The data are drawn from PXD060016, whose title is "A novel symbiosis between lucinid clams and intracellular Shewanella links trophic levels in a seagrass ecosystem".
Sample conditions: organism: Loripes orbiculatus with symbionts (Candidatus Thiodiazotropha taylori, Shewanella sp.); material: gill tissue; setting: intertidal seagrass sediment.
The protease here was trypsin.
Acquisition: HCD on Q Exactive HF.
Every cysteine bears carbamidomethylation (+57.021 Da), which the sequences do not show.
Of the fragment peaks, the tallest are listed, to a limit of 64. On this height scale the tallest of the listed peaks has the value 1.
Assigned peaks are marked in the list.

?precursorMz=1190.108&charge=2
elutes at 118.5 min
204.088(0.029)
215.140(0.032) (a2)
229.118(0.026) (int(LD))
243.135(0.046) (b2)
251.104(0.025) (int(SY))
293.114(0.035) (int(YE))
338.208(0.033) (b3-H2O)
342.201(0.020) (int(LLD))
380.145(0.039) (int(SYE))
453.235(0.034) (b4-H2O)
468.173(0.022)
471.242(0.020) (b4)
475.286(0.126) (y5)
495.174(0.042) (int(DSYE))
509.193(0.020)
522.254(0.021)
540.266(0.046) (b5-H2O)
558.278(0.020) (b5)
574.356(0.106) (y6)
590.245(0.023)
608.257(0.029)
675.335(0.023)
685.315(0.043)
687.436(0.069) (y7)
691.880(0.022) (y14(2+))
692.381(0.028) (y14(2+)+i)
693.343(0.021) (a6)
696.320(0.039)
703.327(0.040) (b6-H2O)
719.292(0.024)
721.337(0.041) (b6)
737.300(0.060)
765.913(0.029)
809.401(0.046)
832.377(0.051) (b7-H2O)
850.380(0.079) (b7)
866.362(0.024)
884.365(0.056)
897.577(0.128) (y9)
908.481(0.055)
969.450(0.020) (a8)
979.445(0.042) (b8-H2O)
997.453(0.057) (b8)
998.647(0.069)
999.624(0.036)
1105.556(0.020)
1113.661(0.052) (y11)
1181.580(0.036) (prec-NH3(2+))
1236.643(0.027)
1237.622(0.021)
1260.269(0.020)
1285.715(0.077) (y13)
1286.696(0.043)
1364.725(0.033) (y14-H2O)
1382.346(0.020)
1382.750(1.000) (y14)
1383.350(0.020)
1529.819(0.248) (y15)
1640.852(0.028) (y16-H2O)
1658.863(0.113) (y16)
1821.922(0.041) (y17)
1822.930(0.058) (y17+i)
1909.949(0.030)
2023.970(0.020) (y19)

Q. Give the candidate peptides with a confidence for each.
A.
  ELLDSYEFPGDDTPIIVGSALK, almost certain

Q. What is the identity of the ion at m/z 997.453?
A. Identity of m/z 997.453: b8 - the first 8 residues (ELLDSYEF), charge 1+.

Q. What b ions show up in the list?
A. b2, b4, b5, b6, b7 and b8.